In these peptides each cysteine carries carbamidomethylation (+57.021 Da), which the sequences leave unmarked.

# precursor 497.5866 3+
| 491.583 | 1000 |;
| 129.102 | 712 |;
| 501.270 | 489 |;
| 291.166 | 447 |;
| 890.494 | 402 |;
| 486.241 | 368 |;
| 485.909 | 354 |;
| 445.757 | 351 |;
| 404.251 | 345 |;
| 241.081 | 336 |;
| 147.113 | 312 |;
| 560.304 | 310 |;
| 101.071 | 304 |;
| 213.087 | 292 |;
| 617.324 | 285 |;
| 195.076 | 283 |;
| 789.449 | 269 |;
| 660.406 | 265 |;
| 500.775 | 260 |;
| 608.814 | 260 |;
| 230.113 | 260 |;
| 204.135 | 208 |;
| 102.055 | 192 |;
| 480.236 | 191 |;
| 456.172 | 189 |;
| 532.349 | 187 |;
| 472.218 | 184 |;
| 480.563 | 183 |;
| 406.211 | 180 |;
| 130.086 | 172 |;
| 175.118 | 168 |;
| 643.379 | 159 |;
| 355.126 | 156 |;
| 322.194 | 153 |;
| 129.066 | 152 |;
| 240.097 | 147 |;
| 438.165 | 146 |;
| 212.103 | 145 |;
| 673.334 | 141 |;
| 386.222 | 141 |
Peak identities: 147.113 y_1 +K | 204.135 y_2 +G | 291.166 y_3 +S | 404.251 y_4 +L | 532.349 y_5 +K | 660.406 y_6 +Q | 789.449 y_7 +E | 890.494 y_8 +T | 445.757 y_8^2 | 560.304 y_10^2 +TQ | 617.324 y_11^2 +N | 129.102 y_1-H2O | 130.086 y_1-NH3 | 643.379 y_6-NH3 | 322.194 y_6-NH3^2 | 386.222 y_7-H2O^2 | 500.775 y_9-H2O^2 | 501.270 y_9-NH3^2 | 608.814 y_11-NH3^2 | 673.334 y_12-NH3^2 | 240.097 b_2-H2O | 241.081 b_2-NH3 | 355.126 b_3-NH3 | 456.172 b_4-NH3 | 101.071 a_1 | 230.113 a_2 | 491.583 precursor-H2O^3 | 102.055 imm E
Plausible peptides:
  QENTQTEQKLSGK, probability 0.99
PTMs: none
Formula: C60H103N19O25
Backbone bonds with an ion: 10 of 12
Protein match: Kinesin-1 heavy chain (KIF5B, P33176)
Species: Homo sapiens
Precursor neutral mass: 1489.738 Da
Order taken from the database: Q1-E2, T4-Q5

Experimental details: The sample was obtained from Homo sapiens. Sample details: strain: HCC1143; material: cells; extract: HLA class I bound peptides (immunoprecipitation); method: Q Exactive. The fragmentation method was HCD.